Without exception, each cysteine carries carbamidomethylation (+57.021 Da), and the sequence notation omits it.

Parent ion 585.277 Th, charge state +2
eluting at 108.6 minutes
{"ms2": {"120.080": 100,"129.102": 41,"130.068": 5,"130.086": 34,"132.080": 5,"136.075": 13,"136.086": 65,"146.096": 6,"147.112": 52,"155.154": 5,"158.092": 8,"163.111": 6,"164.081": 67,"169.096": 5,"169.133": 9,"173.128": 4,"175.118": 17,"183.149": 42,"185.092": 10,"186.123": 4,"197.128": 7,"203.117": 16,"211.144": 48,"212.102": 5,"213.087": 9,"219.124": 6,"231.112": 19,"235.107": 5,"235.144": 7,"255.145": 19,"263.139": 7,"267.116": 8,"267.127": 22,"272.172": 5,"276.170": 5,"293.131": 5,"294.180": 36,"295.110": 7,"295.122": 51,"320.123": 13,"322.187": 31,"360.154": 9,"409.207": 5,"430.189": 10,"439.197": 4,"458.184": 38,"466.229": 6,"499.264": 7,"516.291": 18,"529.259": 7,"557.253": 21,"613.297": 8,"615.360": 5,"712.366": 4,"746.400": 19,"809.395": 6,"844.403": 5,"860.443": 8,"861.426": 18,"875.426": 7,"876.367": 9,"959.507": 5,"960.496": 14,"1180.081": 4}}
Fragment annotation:
mz,ion
120.08,immonium F
129.10,y1-H2O
130.09,y1-NH3
136.08,immonium Y
136.09,a1
147.11,y1
164.08,b1
235.14,internal-YV-CO
263.14,internal-YV
267.12,internal-MY-CO
267.13,a2
276.17,y2-H2O
294.18,y2
295.11,internal-MY
295.12,b2
320.12,internal-FGD
409.21,y3
430.19,a3
458.18,b3
466.23,y4
529.26,a4
557.25,b4
613.30,y5
712.37,y6
875.43,y7
876.37,b7
Likeliest peptide: (+26)-HMYVFGDFK (90%)
Modifications: an acetaldehyde adduct on the N-terminus; Calculated monoisotopic mass: 1168.5376 Da; Share of listed intensity explained: 61%; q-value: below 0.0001; From protein: Endoplasmic reticulum resident protein 44 (ERP44, Q9BS26); Neutral mass: 1168.539 Da

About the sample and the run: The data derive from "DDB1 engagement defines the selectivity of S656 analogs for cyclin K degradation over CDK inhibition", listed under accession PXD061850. The sample originates from Homo sapiens. Recorded for this sample: strain: OCI-AML5; material: cells. Peptides were generated by digestion with trypsin. The spectra come from Q Exactive HF, and fragmentation was by HCD.